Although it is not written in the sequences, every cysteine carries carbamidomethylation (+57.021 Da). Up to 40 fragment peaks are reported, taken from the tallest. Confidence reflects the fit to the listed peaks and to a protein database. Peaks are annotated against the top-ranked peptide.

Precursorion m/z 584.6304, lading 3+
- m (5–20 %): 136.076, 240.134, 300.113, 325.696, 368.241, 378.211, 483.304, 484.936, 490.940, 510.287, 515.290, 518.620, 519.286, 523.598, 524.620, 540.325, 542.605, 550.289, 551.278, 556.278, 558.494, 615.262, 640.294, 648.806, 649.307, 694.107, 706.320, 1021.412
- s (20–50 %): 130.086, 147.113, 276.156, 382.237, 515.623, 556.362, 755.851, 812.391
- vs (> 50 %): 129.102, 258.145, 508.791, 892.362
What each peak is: 129.102: y1-H2O | 130.086: y1-NH3 | 136.076: immonium Y | 147.113: y1 | 258.145: y2-H2O | 276.156: y2 | 640.294: y10-NH3 2+ | 648.806: y10 2+ | 649.307: y10 2+ isotope | 706.320: y11 2+ | 755.851: y12 2+ | 812.391: y13 2+
Candidate: KLVDQENGLYRCEK
Match probability: 90%
Monoisotopic mass: 1750.8672 Da
Precursor mass error: +1.2 ppm
Protein's organism: Trichoplusia ni
Observed mass: 1750.869 Da
Order not fixed by the main ion series: Q5-C12

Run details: Sample organism: Trichoplusia ni. The peptides result from digestion with trypsin. MS instrument: Orbitrap Exploris 480 | fragmentation: HCD.